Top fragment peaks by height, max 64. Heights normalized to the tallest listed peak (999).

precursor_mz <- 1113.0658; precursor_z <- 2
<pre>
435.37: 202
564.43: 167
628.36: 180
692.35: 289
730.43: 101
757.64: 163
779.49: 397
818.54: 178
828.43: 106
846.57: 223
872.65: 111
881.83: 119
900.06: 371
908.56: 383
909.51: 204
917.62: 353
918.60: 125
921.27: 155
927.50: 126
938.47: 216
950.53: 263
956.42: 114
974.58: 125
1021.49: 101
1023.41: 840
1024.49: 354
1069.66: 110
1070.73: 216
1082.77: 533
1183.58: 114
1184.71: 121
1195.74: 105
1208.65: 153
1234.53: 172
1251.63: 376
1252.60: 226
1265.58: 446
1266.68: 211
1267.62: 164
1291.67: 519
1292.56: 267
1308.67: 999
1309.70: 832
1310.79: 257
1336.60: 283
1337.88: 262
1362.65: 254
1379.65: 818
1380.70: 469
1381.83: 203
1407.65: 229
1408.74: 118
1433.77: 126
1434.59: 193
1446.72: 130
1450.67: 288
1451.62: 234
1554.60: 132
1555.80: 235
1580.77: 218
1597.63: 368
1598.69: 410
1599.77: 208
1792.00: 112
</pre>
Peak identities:
ion	m/z
y3	435.37
y4	564.43
b7	628.36
y6	692.35
y7	779.49
a9	818.54
b9-H2O	828.43
b9	846.57
y8	908.56
y8 13C	909.51
b10	917.62
b10 13C	918.60
y18²⁺	921.27
b11-H2O	956.42
b11	974.58
y9	1023.41
y9 13C	1024.49
b13-H2O	1184.71
y11-NH3	1234.53
y11	1251.63
y11 13C	1252.60
y12	1308.67
y12 13C	1309.70
y13-NH3	1362.65
y13	1379.65
y13 13C	1380.70
y14-NH3	1433.77
b15	1446.72
y14	1450.67
y14 13C	1451.62
y15-NH3	1580.77
y15	1597.63
y15 13C	1598.69
Top hit: ALVTSGVFAAGGK[Carbamyl]DESGAELFR
Chance of being right: 90%
Alternative assignments: none close
Mods: carbamylation on K13
Monoisotopic mass: 2224.1124 Da
Precursor mass error: +2.1 ppm
Explained intensity: 61%
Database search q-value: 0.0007
From protein: O-methyltransferase domain-containing protein (CFC21_100548, A0A9R1M151)
Residues: 80-101
Neutral mass: 2224.117 Da

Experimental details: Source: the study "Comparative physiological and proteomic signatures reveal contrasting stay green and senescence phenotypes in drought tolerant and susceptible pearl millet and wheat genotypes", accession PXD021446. Species listed for the study: Triticum aestivum and [Pennisetum] glaucum subsp. monodii. Conditions of this sample: extract: total protein, SDS-PAGE pre-fractionated, in-gel tryptic digest. Proteins were subjected to digestion with trypsin. Instrument: LTQ Orbitrap Elite, CID. Fragment masses are of low resolution, good to about 0.5 m/z.